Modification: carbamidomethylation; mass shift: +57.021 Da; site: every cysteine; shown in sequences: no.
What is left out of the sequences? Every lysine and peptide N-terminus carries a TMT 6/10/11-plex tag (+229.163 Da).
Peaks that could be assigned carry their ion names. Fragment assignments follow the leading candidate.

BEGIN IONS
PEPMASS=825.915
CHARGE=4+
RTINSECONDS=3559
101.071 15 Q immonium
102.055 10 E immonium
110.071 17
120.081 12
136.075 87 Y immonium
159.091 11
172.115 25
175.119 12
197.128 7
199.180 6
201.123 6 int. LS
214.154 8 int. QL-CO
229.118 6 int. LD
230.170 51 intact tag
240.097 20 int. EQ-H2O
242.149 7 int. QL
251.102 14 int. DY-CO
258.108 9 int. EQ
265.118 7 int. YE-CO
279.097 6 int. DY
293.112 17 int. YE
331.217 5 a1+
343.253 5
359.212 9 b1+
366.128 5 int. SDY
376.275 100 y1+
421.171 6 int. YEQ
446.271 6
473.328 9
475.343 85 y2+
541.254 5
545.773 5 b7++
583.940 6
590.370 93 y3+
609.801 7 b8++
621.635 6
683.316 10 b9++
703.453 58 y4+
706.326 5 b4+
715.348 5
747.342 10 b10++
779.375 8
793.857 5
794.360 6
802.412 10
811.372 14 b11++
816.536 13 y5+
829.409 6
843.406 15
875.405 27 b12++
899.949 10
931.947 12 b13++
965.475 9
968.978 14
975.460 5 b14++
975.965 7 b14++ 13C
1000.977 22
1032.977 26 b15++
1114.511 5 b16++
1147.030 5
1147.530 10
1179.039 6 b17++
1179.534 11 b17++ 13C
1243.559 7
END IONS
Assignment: EM[+15.9949]AEIRDQM[+15.9949]QQQLSDYEQLLDVK
Est. probability: 0.99
Modifications: oxidation on M2 and oxidation on M9
Explained intensity: 75%
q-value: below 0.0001
Neutral mass: 3299.631 Da

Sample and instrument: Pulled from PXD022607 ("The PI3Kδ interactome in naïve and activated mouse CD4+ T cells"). The origin of the sample is Mus musculus. Sample details: material: CD4+ T cell blasts; extract: streptavidin affinity purification; mixed: p110δ-AviTag vs control pull-down, unstimulated vs TCR-stimulated. Protease for the digest: trypsin. Tandem mass spectra were obtained on Q Exactive Plus by means of HCD fragmentation.